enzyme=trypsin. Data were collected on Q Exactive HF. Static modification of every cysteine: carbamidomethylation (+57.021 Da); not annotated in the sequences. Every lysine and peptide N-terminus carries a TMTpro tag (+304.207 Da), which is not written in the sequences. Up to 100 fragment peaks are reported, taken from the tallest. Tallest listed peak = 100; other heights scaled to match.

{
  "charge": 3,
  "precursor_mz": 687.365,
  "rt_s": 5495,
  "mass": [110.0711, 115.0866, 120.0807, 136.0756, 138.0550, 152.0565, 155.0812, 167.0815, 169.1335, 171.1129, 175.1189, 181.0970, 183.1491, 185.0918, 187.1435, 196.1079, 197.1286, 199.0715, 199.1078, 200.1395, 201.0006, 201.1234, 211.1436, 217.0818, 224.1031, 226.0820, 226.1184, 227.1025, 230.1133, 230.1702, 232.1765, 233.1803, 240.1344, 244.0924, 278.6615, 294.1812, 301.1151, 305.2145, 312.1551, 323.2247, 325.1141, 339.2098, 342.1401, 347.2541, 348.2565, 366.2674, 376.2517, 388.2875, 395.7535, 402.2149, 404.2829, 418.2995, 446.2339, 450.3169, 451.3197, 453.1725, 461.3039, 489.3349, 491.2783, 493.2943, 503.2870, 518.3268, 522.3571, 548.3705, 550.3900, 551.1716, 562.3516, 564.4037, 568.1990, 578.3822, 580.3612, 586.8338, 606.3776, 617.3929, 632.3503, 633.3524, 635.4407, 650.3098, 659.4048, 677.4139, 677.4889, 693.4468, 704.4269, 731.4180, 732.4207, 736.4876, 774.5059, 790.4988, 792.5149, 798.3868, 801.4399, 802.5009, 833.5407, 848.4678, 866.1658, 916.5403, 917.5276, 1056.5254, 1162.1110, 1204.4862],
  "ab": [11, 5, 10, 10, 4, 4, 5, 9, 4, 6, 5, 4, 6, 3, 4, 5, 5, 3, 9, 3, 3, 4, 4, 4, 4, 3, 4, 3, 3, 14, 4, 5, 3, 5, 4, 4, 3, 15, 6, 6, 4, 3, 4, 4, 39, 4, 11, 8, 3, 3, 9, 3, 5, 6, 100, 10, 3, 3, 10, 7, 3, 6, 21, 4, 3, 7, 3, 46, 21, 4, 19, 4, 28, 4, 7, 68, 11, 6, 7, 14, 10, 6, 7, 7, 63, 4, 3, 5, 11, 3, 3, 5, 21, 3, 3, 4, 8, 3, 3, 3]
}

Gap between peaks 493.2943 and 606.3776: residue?
That is a gap of 113.0833, so it matches leucine or isoleucine (L/I) (residue mass 113.0841).

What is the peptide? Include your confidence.
STLPVDEGS(ph)PLEK (0.99)

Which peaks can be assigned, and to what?
cleaved tag = 305.21 | int PVD = 312.16 | y4 2+ = 395.75 | y1 = 451.32 | b2 = 493.29 | y2-H2O = 562.35 | a3 = 578.38 | y2 = 580.36 | b3 = 606.38 | y3 = 693.45 | a5 = 774.51 | y4 = 790.50 | b5 = 802.50 | y6-H3PO4 = 916.54 | b6 = 917.53

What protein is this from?
Microtubule-associated protein 4 (Map4, Q5M7W5), residues 610 to 622.

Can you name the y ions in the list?
y1, y2, y3 and y4.

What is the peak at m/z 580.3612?
m/z 580.3612 is labelled y2, which refers to the last 2 residues (EK), charge 1+.